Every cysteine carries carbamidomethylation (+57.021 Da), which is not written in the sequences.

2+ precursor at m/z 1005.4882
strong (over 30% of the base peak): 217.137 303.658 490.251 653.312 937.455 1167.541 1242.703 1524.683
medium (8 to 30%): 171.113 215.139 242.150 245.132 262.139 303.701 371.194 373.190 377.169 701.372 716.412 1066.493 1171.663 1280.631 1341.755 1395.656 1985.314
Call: MIAGLEDITEGNLYIDDK (confidence 99%)
Cleavages seen: 12 of 17
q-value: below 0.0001
Protein match: Sn-glycerol-3-phosphate ABC transporter ATP-binding protein UgpC (ugpC, A0AAX1K3J9)
Location: 50-67
Annotation: 262.139 [y2] | 377.169 [y3] | 490.251 [y4] | 653.312 [y5] | 937.455 [y8] | 1066.493 [y9] | 1167.541 [y10] | 1280.631 [y11] | 1395.656 [y12] | 1524.683 [y13] | 245.132 [b2] | 373.190 [b4] | 217.137 [a2] | 171.113 [internal-GL] | 215.139 [internal-IT] | 242.150 [internal-IAG] | 371.194 [internal-AGLE]

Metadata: The biological material was derived from Streptococcus mutans serotype C. The sample: material: cytoplasmic membrane; medium: Terleckyj defined medium; genotype: wild type. Proteins were cut into peptides with trypsin. The mass spectrometer used for acquisition was Q Exactive HF.